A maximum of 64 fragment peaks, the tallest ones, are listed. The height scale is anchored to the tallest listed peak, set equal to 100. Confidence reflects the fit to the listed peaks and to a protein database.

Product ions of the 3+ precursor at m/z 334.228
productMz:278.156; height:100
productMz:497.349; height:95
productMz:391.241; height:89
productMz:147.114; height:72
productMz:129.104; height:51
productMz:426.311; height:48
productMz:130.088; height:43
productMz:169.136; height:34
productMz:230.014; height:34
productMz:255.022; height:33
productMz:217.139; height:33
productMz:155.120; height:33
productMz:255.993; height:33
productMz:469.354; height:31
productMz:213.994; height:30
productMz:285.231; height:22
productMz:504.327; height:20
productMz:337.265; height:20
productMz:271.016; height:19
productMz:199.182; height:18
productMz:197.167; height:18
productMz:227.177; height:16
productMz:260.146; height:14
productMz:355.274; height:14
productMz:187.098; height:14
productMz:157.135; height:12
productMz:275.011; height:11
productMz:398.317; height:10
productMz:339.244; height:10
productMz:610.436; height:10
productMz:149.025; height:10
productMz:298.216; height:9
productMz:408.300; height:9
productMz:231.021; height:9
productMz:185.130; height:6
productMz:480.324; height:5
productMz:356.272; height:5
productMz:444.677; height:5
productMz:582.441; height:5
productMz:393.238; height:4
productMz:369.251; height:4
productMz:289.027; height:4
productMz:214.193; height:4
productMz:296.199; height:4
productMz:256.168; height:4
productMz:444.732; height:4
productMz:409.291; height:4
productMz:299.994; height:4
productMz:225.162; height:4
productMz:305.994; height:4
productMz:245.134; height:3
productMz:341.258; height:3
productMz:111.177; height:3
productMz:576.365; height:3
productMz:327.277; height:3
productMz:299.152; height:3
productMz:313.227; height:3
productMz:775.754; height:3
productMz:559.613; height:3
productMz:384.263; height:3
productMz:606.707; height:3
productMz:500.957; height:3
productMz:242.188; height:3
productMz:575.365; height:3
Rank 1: KILAAIIMK
Assignment confidence: 99%
Mods: none; Formula: C47H89N11O10S; Theoretical neutral mass: 999.6515 Da; Share of listed intensity explained: 70%; Cleavages seen: 7 of 8; Taxon: Homo sapiens; Neutral mass: 999.662 Da; Residues the ladder does not order: K1-I2
Annotation:
productMz:278.156; height:100; assignment:y2
productMz:497.349; height:95; assignment:b5
productMz:391.241; height:89; assignment:y3
productMz:147.114; height:72; assignment:y1
productMz:129.104; height:51; assignment:y1-H2O
productMz:426.311; height:48; assignment:b4
productMz:130.088; height:43; assignment:y1-NH3
productMz:169.136; height:34; assignment:b3-H2O++
productMz:230.014; height:34; assignment:?
productMz:255.022; height:33; assignment:?
productMz:217.139; height:33; assignment:internal IM-CO
productMz:155.120; height:33; assignment:?
productMz:255.993; height:33; assignment:?
productMz:469.354; height:31; assignment:a5
productMz:213.994; height:30; assignment:?
productMz:285.231; height:22; assignment:?
productMz:504.327; height:20; assignment:y4
productMz:337.265; height:20; assignment:b3-H2O
productMz:271.016; height:19; assignment:?
productMz:199.182; height:18; assignment:internal IL-CO
productMz:197.167; height:18; assignment:?
productMz:227.177; height:16; assignment:internal IL
productMz:260.146; height:14; assignment:y2-H2O
productMz:355.274; height:14; assignment:b3
productMz:187.098; height:14; assignment:?
productMz:157.135; height:12; assignment:internal LA-CO
productMz:275.011; height:11; assignment:?
productMz:398.317; height:10; assignment:a4
productMz:339.244; height:10; assignment:?
productMz:610.436; height:10; assignment:b6
productMz:149.025; height:10; assignment:?
productMz:298.216; height:9; assignment:internal ILA
productMz:408.300; height:9; assignment:b4-H2O
productMz:231.021; height:9; assignment:?
productMz:185.130; height:6; assignment:internal LA
productMz:480.324; height:5; assignment:b5-NH3
productMz:356.272; height:5; assignment:?
productMz:444.677; height:5; assignment:?
productMz:582.441; height:5; assignment:a6
productMz:393.238; height:4; assignment:?
productMz:369.251; height:4; assignment:internal ILAA
productMz:289.027; height:4; assignment:?
productMz:214.193; height:4; assignment:a2
productMz:296.199; height:4; assignment:?
productMz:256.168; height:4; assignment:internal LAA
productMz:444.732; height:4; assignment:?
productMz:409.291; height:4; assignment:?
productMz:299.994; height:4; assignment:?
productMz:225.162; height:4; assignment:b2-NH3
productMz:305.994; height:4; assignment:?
productMz:245.134; height:3; assignment:internal IM
productMz:341.258; height:3; assignment:?
productMz:111.177; height:3; assignment:?
productMz:576.365; height:3; assignment:?
productMz:327.277; height:3; assignment:a3
productMz:299.152; height:3; assignment:?
productMz:313.227; height:3; assignment:?
productMz:775.754; height:3; assignment:?
productMz:559.613; height:3; assignment:?
productMz:384.263; height:3; assignment:?
productMz:606.707; height:3; assignment:?
productMz:500.957; height:3; assignment:?
productMz:242.188; height:3; assignment:b2
productMz:575.365; height:3; assignment:y5

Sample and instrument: Organism: Homo sapiens. The peptides come from proteins digested with trypsin. Tandem mass spectra were obtained by HCD.